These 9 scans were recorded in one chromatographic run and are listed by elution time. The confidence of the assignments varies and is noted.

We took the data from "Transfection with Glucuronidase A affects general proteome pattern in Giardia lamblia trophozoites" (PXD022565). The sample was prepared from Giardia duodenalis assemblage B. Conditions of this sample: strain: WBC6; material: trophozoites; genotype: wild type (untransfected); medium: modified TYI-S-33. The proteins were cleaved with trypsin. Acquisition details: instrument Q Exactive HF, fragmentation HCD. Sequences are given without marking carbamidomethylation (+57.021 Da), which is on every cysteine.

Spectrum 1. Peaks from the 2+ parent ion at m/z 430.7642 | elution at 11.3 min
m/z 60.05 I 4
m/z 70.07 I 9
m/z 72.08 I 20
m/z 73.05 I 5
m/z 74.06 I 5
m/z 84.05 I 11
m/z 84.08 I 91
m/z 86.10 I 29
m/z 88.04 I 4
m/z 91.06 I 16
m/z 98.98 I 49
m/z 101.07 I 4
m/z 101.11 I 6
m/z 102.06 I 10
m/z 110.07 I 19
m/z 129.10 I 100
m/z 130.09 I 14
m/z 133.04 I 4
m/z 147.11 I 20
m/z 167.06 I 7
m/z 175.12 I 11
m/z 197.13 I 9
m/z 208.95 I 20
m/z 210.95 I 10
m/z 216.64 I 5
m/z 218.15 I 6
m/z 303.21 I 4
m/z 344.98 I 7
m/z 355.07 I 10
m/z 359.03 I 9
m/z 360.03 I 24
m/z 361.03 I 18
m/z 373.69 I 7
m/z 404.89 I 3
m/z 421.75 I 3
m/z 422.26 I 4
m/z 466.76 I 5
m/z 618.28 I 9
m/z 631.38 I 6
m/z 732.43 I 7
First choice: KTAATAVAK
Match confidence: highly likely
Share of listed intensity explained: 47% | Bonds covered: 4 of 8 | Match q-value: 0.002 | Species: Giardia duodenalis
Explained peaks: imm(V) at 72.08, imm(T) at 74.06, imm(K-NH3) at 84.08, a1 at 101.11, y1-H2O at 129.10, y1-NH3 at 130.09, y1 at 147.11, y2 at 218.15, precursor-H2O²⁺ at 421.75, precursor-NH3²⁺ at 422.26, y7 at 631.38, y8 at 732.43

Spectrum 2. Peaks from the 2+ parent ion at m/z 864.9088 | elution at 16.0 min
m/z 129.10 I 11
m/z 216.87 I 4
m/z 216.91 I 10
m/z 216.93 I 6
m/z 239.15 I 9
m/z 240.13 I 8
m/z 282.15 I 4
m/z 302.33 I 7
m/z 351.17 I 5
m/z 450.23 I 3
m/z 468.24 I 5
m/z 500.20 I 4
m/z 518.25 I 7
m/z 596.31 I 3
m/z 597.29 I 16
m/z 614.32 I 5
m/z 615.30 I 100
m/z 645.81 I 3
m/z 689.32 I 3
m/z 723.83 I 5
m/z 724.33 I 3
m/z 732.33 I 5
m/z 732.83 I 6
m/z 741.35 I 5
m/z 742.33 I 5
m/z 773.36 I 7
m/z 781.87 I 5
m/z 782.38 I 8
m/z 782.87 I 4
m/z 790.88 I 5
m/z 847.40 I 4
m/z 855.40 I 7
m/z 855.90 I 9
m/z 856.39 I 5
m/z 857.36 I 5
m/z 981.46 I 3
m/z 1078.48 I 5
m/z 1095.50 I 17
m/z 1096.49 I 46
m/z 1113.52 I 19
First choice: unknown

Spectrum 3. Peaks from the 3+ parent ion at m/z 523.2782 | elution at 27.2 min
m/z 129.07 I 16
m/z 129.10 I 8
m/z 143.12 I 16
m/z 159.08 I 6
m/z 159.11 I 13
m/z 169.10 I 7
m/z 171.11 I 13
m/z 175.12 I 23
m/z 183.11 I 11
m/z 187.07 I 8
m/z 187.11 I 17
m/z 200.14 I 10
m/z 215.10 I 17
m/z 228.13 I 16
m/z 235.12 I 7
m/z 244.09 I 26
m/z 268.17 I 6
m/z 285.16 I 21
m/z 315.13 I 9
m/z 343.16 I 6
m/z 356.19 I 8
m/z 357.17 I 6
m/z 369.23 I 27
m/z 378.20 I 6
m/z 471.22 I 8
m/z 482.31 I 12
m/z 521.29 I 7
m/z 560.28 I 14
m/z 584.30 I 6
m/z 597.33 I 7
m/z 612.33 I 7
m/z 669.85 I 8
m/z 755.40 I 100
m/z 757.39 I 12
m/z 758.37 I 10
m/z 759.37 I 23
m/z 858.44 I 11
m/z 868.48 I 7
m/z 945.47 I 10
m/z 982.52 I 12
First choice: no confident match

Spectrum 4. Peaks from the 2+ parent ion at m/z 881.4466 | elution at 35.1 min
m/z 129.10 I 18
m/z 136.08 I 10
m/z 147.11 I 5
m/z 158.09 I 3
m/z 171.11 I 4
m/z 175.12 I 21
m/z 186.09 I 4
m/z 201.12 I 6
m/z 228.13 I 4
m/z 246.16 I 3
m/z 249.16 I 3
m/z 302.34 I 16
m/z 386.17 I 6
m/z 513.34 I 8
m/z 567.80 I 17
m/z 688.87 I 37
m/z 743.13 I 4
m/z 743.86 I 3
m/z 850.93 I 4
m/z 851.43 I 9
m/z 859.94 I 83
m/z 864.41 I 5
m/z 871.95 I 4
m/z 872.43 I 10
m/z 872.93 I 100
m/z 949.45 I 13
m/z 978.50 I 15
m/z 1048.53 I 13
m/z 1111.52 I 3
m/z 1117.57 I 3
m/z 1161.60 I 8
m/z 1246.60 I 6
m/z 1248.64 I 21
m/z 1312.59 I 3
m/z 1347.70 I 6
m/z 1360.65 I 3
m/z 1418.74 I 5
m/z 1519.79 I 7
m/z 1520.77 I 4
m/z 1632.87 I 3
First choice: ENTKLQSIICERDR
Match confidence: about even
Explained peaks: y1-NH3 at 158.09, y1 at 175.12, precursor-H2O²⁺ at 872.43, precursor-NH3²⁺ at 872.93, y8 at 1048.53, y13 at 1632.87
Likely also present: KLTAVSLVTNETVTER, 2+, precursor 880.99. Ions: b5 at 513.34, y8 at 949.45, y11 at 1248.64, y13 at 1418.74, y14 at 1519.79

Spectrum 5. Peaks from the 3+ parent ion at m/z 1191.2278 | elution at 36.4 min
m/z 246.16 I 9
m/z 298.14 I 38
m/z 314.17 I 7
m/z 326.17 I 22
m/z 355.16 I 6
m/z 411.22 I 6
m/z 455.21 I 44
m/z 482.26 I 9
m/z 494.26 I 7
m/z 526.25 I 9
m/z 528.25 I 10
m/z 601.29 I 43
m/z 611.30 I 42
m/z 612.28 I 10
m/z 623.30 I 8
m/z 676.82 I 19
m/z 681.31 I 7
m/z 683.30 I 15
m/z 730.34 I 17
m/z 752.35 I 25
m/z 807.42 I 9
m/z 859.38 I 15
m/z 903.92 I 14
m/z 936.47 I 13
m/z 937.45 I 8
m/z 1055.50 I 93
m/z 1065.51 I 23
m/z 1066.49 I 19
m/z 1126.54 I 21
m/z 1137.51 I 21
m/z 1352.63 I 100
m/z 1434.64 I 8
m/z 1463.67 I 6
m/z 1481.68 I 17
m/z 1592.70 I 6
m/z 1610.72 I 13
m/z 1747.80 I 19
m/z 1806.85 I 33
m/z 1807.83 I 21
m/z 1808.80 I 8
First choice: unidentified

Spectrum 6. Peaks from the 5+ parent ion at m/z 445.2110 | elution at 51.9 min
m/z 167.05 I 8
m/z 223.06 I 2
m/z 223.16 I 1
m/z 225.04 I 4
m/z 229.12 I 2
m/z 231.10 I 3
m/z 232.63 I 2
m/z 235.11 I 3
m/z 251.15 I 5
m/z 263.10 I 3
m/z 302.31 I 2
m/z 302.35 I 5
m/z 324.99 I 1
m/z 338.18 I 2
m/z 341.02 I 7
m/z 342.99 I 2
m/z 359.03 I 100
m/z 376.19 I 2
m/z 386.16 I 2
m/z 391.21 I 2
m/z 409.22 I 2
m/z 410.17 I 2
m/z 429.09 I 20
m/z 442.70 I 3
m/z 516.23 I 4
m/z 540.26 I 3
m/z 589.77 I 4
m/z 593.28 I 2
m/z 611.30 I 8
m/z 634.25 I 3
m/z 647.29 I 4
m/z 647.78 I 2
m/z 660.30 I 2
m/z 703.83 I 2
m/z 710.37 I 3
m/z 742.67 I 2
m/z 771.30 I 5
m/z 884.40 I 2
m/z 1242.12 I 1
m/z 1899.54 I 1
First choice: unknown

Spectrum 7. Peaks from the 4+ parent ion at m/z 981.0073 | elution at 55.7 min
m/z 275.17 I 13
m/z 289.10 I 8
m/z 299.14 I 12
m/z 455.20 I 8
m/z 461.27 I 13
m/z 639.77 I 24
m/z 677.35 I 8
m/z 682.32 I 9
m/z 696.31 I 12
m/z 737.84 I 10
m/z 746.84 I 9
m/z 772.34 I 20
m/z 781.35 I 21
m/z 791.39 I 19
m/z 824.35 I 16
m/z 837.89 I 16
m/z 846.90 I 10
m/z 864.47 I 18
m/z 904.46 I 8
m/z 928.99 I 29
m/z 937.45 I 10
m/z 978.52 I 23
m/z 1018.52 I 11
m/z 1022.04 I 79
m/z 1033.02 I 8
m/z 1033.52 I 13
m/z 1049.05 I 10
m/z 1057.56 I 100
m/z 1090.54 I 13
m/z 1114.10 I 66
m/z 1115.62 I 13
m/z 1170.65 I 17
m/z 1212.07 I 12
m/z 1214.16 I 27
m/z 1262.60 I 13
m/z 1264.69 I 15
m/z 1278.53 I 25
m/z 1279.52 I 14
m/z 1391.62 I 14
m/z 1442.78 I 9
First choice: no confident match

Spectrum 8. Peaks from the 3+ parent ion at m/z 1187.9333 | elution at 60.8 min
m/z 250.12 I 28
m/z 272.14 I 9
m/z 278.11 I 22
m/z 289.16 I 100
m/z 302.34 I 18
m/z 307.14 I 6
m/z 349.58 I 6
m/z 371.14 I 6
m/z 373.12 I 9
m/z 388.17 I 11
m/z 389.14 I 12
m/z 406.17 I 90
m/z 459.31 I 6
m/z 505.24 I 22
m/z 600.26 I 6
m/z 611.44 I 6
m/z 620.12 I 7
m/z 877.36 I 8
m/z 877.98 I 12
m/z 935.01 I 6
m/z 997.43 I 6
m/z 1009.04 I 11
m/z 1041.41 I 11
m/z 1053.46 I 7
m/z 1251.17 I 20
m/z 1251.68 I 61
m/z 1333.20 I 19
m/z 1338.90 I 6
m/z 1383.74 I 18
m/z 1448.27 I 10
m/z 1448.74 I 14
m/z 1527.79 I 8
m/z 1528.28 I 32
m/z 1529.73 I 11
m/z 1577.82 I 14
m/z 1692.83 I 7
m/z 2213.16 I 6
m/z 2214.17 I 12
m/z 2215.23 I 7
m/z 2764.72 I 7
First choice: none found

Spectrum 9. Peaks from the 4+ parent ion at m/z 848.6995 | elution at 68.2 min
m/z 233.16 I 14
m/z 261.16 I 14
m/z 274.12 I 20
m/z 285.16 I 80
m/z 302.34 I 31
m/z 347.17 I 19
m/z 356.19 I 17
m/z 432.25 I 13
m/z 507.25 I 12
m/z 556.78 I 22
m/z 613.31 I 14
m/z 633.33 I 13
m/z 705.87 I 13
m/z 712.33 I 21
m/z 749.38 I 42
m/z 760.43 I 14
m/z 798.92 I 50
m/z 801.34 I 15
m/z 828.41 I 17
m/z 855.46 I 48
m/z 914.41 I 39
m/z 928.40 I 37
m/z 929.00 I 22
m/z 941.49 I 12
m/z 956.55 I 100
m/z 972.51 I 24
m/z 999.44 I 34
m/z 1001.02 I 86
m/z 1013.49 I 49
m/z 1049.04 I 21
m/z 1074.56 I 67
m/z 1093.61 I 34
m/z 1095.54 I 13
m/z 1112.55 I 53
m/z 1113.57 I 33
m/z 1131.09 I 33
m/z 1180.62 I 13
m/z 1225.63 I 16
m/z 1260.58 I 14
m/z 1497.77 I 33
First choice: LSTYVRFNTSGGILCVLKGNVVSLYDTWTK
Match confidence: about even
Explained peaks: y8²⁺ at 507.25, y9²⁺ at 556.78, b17²⁺ at 941.49, y8 at 1013.49, y19-H2O²⁺ at 1074.56, y9-NH3 at 1095.54, y9 at 1112.55